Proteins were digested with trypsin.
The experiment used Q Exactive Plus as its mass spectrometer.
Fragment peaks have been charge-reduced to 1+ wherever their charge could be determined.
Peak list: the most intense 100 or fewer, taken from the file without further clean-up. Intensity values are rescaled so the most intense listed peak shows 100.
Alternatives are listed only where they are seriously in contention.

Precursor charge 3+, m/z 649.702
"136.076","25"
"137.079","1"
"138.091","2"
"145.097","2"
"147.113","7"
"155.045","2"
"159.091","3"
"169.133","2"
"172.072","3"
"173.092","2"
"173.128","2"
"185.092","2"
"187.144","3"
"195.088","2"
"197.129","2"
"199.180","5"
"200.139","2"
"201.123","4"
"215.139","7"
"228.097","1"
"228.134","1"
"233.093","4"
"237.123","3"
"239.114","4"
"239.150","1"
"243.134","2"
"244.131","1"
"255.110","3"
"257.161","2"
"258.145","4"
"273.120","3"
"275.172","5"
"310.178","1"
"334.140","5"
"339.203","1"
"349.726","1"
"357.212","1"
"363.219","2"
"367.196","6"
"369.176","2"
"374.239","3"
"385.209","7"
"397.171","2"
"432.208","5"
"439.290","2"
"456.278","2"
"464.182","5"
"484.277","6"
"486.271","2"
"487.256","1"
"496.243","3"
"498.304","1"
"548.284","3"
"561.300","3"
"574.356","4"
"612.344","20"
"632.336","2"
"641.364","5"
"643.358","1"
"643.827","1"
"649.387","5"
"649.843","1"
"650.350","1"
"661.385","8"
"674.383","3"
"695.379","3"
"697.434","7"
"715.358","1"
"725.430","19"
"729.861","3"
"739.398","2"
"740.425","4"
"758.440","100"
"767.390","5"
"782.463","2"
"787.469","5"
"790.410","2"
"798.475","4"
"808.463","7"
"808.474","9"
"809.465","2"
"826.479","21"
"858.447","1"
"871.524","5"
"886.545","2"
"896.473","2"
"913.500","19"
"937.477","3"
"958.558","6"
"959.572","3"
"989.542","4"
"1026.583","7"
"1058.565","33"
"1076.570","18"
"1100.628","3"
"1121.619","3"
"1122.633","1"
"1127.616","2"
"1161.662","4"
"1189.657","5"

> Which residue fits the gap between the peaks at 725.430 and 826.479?
The residue matching the gap of 101.049 is threonine (T), residue mass 101.048.

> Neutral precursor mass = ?
1946.084 Da, the result of (m/z minus 1.00728) times 3.

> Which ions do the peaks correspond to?
- y(1) +K, 147.113
- y(2) +Q, 275.172
- y(2)^2, 138.091
- y(3) +V, 374.239
- y(5) +SL, 574.356
- y(6) +S, 661.385
- y(7) +P, 758.440
- y(8) +L, 871.524
- y(9) +S, 958.558
- y(10) +Y, 1121.619
- b(4), 498.304
- b(5) +N, 612.344
- b(6) +I, 725.430
- b(6)^2, 363.219
- b(7) +T, 826.479
- b(8) +Y, 989.542
- b(9) +S, 1076.570
- b(10) +L, 1189.657
- y(2)-H2O, 257.161
- y(2)-NH3, 258.145
- y(3)-NH3, 357.212
- y(7)-H2O, 740.425
- b(7)-H2O, 808.463
- b(8)-H2O^2, 486.271
- b(9)-H2O, 1058.565
- a(6), 697.434
- a(10), 1161.662
- int. SL-CO, 173.128
- int. PS, 185.092
- int. IT-CO, 187.144
- int. IT-H2O, 197.129
- int. NI-CO, 200.139
- int. SL, 201.123
- int. IT, 215.139
- int. NI, 228.134
- int. SLPS, 385.209
- int. PSSLV, 484.277
- Imm-Y, 136.076
- Imm-Y 13C, 137.079
- b(7)-H2O 13C, 809.465

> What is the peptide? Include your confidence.
1) LREVNITYSLPSSLVQK | high, 99%

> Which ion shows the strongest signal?
Ion: y(7). m/z: 758.440. Corresponds to the last 7 residues (PSSLVQK), charge 1+.

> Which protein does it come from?
SusC-like TonB-dependent receptor (Fjoh_0403, A5FMY7), residues 1008 to 1024.

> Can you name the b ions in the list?
b4, b5, b6, b7, b8, b9 and b10.

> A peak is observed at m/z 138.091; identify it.
The m/z 138.091 peak is y(2)^2, meaning the last 2 residues (QK), charge 2+.